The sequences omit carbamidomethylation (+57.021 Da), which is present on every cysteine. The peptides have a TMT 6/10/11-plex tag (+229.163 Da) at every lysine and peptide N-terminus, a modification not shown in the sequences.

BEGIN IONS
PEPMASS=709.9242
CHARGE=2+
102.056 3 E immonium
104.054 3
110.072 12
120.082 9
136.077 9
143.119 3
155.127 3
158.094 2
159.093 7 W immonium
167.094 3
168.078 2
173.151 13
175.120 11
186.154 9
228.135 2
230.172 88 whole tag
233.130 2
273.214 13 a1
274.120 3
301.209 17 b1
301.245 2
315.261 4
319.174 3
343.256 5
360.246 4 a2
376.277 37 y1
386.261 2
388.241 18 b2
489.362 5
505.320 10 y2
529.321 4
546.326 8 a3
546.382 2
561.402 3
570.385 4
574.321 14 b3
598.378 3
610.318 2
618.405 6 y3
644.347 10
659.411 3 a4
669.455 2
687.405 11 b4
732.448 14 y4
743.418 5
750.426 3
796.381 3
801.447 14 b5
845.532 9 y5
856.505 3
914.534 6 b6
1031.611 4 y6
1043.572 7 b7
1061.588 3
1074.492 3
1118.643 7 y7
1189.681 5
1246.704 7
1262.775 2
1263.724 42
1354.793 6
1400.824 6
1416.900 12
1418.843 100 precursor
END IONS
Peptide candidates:
1. ASWLNLEK (prob. 0.99)
PTMs: only the fixed ones; Elemental formula: C60[13C]8H109N13[15N]2O17; Explained intensity: 63%; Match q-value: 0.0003; From protein: 30S ribosomal protein S1 (rpsA, Q0KDH6); Location: 98-105; Species: Cupriavidus necator; Measured neutral mass: 1417.834 Da; Specificity: one end was not made by the enzyme; Stretches of unproven order: none

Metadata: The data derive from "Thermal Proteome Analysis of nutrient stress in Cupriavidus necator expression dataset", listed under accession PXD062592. The specimen is from Cupriavidus necator H16. Recorded for this sample: strain: H16; material: cells. The digesting enzyme was trypsin. Instrument used: Q Exactive. The peak lists were processed by MaxQuant, which moves fragments of known charge to their 1+ m/z.